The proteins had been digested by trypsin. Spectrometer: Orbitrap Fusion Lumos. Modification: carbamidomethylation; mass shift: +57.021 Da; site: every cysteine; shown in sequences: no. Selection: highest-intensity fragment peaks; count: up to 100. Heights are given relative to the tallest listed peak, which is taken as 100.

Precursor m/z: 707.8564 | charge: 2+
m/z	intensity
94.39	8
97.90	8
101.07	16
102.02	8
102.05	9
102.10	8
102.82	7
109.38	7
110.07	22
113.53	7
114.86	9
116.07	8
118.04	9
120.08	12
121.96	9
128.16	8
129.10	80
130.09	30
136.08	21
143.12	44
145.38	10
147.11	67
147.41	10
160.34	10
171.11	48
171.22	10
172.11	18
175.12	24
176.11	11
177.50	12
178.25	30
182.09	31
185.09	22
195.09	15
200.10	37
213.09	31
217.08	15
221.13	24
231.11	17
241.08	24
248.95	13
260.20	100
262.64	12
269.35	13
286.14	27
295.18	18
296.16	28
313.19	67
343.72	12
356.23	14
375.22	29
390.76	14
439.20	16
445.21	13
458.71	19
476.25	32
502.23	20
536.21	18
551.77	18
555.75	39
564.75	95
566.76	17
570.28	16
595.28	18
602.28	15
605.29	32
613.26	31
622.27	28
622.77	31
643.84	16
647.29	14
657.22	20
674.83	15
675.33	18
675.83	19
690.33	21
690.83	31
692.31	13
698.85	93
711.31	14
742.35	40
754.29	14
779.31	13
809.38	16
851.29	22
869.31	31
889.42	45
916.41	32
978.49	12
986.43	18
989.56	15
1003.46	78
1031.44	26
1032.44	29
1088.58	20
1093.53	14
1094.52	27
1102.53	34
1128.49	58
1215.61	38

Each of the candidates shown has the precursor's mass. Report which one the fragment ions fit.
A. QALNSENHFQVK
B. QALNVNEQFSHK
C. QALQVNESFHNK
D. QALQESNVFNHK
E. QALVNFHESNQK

E, i.e. QALVNFHESNQK. Number of matched b and y ions: 7 for A, 9 for B, 7 for C, 8 for D and 13 for E.

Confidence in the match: 0.99
Peak assignments: a1 101.07, E immonium 102.05, H immonium 110.07, F immonium 120.08, y1-H2O 129.10, y1-NH3 130.09, y1 147.11, a2 172.11, b2-H2O 182.09, b2 200.10, b3-H2O 295.18, b3-NH3 296.16, b3 313.19, y7 2+ 445.21, y4 476.25, y8 2+ 502.23, y9 2+ 551.77, y5 605.29, precursor-H2O 2+ 698.85, y6 742.35, y7 889.42, y8-NH3 986.43, y8 1003.46, y9 1102.53, y10 1215.61